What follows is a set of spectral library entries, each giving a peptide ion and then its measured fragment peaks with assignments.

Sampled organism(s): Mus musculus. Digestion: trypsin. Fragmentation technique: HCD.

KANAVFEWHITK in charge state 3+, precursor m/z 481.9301
102.055 9 imm. E
110.072 26 imm. H
114.091 6
120.081 48 imm. F
127.050 9
128.107 8
129.102 53 y1-H2O+
130.086 32 y1-NH3+
136.076 23
141.102 10
143.118 8
145.061 21
147.113 54 y1+
155.118 16
159.091 11 imm. W
169.097 12
173.056 30
173.128 7
175.119 21
183.113 17 b2-NH3+
186.087 7
187.144 20
197.128 7
199.180 6
200.139 100 b2+
201.123 8
215.138 11
217.282 9
228.134 32
230.078 11
246.181 15
251.150 8
260.196 7
262.141 6
268.165 9
288.203 6
357.176 10
368.192 6 b4-NH3+
385.220 7 b4+
393.249 14
421.218 8
428.263 9
430.236 7
464.288 33
472.271 10
472.768 22
484.284 6 b5+
492.259 17
527.355 11
541.345 18
563.356 21
572.247 7
605.348 18
606.342 7
670.388 51
678.380 14
684.384 8 y5+
685.332 7
734.387 49
792.427 29
813.424 6 y6+
857.458 9
859.432 7
960.489 6 y7+
Certainty: confident

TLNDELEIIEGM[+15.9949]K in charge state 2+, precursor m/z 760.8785
110.071 10
112.112 5
120.081 18
129.102 18 y1-H2O+
130.086 6 y1-NH3+
136.076 18
143.118 5
147.113 10 y1+
171.112 4
173.128 4
175.119 8
185.127 4
187.144 100 a2+
197.128 5 b2-H2O+
201.123 4
215.139 29 b2+
216.102 5
225.196 8
228.134 5 internal LN
230.077 12 internal ND
241.081 3
243.133 8 internal EL
244.092 4
259.091 5
275.171 4
287.172 6 y3-CH4SO+
294.148 4 y2+
312.118 5
329.183 5 b3+
330.130 7
343.160 5 internal LND
351.169 17 y3+
359.119 13 internal NDE
416.213 7 a4+
426.199 4 b4-H2O+
427.180 4 b4-NH3+
444.208 6 b4+
472.202 7 internal LNDE
480.212 18 y4+
529.299 9 y5-CH4SO+
555.237 4 b5-H2O+
573.247 4 b5+
593.296 18 y5+
601.241 5
608.342 4
642.390 6
706.379 13 y6+
714.325 4
723.366 12
726.390 5
771.431 10
772.421 4
835.421 19 y7+
836.437 11
884.509 9 y8-CH4SO+
948.505 11 y8+
949.524 12
1013.547 4 y9-CH4SO+
1077.548 7 y9+
1078.570 9
1128.575 6 y10-CH4SO+
1192.580 7 y10+
1242.618 12 y11-CH4SO+
1306.616 13 y11+
Certainty: confident

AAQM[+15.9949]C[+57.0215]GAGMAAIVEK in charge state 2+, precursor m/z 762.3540
110.072 39
115.087 26 a2+
120.081 20
129.066 11 internal GA
129.102 84 y1-H2O+
130.086 34 y1-NH3+
133.043 13 imm. C(cam)
136.075 33
143.082 35 b2+
147.113 77 y1+
165.069 11
167.081 12
173.129 12
175.119 60
185.165 11
195.076 17
200.103 18 internal AQ
200.138 11
201.124 13
203.102 27
204.134 15
215.140 17
226.120 13
228.134 14
231.097 21
240.134 18
258.145 54 y2-H2O+
271.140 83 b3+
272.172 12
276.102 26 internal QM[+15.9949]
276.155 58 y2+
288.203 16
308.072 13 internal M[+15.9949]C[+57.0215]
375.134 11
375.223 100 y3+
385.117 15
406.205 11
418.176 33 b4+
435.201 12
476.126 17
488.309 35 y4+
547.165 15
555.312 11
559.348 36 y5+
604.183 13
630.386 40 y6+
650.309 11
651.310 13
682.306 50 y13-H2O++
687.320 17
730.365 14
744.390 33 y7-NH3+
745.343 36
753.362 26
818.444 85 y8+
835.388 14
871.410 11
889.482 29 y9+
933.513 17
946.504 76 y10+
1106.532 74 y11+
1108.524 15
1189.556 18
1253.575 26 y12+
Certainty: confident

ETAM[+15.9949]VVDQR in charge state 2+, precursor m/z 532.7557
84.081 14
86.097 12
110.071 7
129.102 28
130.086 10
136.075 4
138.055 5
140.070 4
141.102 12
143.118 5
147.113 31
147.126 4
158.092 4 y1-NH3+
159.077 3
159.092 57
173.128 5
175.119 17 y1+
183.112 5
185.092 6
187.087 5
201.123 7
202.054 3
203.103 5 a2+
213.087 5 b2-H2O+
216.134 10
216.509 6
216.535 8
219.079 5
234.145 60
238.118 3
246.128 16
258.144 3
260.197 22
266.112 3
272.174 19
274.122 38
288.133 5
288.170 6
298.154 6
300.171 17
303.178 37 y2+
315.180 7
316.166 13
333.192 100
339.164 5
359.210 5
369.192 20
387.204 23
418.206 12 y3+
420.225 15
431.158 13 b4-H2O+
434.240 30
444.220 4
491.751 6
501.256 3
502.237 4
514.285 3
515.299 31
517.271 19 y4+
616.340 17 y5+
680.320 3
699.375 3 y6-CH4SO+
763.373 5 y6+
770.396 3
Certainty: confident

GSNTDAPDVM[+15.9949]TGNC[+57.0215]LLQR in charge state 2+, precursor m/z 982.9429
136.076 4
175.119 21 y1+
213.087 8 internal PD
216.098 11 internal NT
259.104 5 b3+
285.120 4
296.134 8
303.176 17 y2+
312.156 5 internal PDV
331.124 6 internal NTD
342.140 9 b4-H2O+
360.150 8 b4+
360.194 4
412.146 5
416.261 13 y3+
439.155 6
440.142 5
457.163 12 b5-H2O+
459.188 8 internal PDVM[+15.9949]
475.178 10 b5+
501.191 5
507.259 4
510.193 7
511.177 10
528.203 25 b6-H2O+
529.192 21 b6-NH3+
529.343 6 y4+
546.215 23 b6+
586.303 5
655.317 4
678.337 6 y12-CH4SO++
688.334 10
689.372 7 y5+
701.328 7 y12-H2O++
710.341 48 y12++
745.861 14 y13++
802.379 6
803.405 7
839.343 4 b9-H2O+
857.362 6 b9+
860.443 24 y7+
919.436 10
950.978 5
961.490 36 y8+
965.464 11
973.963 5
974.448 9
1044.523 21 y9-CH4SO+
1108.523 35 y9+
1110.511 5
1143.595 10 y10-CH4SO+
1144.580 5
1207.594 16 y10+
1208.578 8
1258.609 6
1322.621 9 y11+
1355.675 59 y12-CH4SO+
1402.621 5
1419.671 100 y12+
1426.699 9
1490.709 15 y13+
1541.716 6
1605.725 9 y14+
1606.691 6
Certainty: confident

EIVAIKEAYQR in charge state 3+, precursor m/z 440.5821
102.055 11 a1+
110.071 11
116.071 6
119.049 4
120.081 68
129.066 8
129.102 61
130.086 12
136.076 100 imm. Y
143.118 7
147.112 21
157.133 12
158.092 7 y1-NH3+
161.092 9
169.133 10
171.113 10
173.128 52
175.119 41 y1+
183.112 5
185.165 10
197.128 30
199.144 5
201.123 29
213.160 5
215.139 27 a2+
216.206 12
221.129 7
226.118 4
229.119 7
243.134 6 b2+
260.197 5
303.176 6 y2+
304.162 11
324.191 5 b3-H2O+
348.188 5
358.170 5
375.198 50
389.198 6 y6-NH3++
397.711 26 y6++
405.142 4
408.721 6
454.253 8 y7++
466.240 7 y3+
489.772 17 y8++
506.301 9
516.175 7
518.292 16
522.266 53
534.186 13
537.278 21 y4+
539.309 14 y9++
577.333 5
603.342 7
615.248 5
630.345 6
633.251 14
634.268 6
650.349 16
666.318 35 y5+
681.355 31
685.330 10
690.415 5
779.393 16
794.413 22 y6+
Certainty: confident